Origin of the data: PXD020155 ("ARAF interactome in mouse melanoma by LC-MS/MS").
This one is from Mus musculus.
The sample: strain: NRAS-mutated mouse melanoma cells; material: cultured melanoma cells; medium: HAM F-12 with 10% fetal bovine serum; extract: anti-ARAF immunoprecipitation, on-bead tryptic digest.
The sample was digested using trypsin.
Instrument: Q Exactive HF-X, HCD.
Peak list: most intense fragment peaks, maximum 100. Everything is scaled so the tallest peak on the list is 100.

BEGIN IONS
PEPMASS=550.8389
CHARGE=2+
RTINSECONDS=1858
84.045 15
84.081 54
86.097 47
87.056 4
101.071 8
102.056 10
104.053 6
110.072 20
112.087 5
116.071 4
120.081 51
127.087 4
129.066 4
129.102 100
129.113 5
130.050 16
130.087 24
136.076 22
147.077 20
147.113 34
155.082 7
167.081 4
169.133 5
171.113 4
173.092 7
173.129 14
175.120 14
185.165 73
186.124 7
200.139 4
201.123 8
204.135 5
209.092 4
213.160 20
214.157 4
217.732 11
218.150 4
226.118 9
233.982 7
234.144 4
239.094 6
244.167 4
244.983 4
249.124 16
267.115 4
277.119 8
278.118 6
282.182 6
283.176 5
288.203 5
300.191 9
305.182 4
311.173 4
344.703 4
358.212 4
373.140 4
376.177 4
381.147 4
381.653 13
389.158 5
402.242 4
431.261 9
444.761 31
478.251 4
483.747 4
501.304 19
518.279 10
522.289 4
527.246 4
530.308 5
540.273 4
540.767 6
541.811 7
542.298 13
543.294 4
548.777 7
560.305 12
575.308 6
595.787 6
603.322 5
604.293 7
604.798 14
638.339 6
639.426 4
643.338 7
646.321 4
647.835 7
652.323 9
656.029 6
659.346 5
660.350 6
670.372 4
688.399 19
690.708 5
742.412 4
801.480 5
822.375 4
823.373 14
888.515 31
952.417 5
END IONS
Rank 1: VISLKEANVK
Conf.: very strong
Mods: none | Precursor error: +2.8 ppm | Bonds covered: 7 of 9 | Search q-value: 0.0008 | Observed mass: 1099.663 Da
Peak labels: imm. E-H2O (84.045); imm. K-NH3 (84.081); imm. L/I (86.097); imm. N (87.056); imm. E (102.056); y1-H2O (129.102); y1-NH3 (130.087); y1 (147.113); a2 (185.165); b2 (213.160); b3-H2O (282.182); b3 (300.191); y6++ (344.703); y4 (431.261); y8++ (444.761); y9++ (501.304); y5-H2O (542.298); y5 (560.305); y6 (688.399); y7 (801.480); y8 (888.515)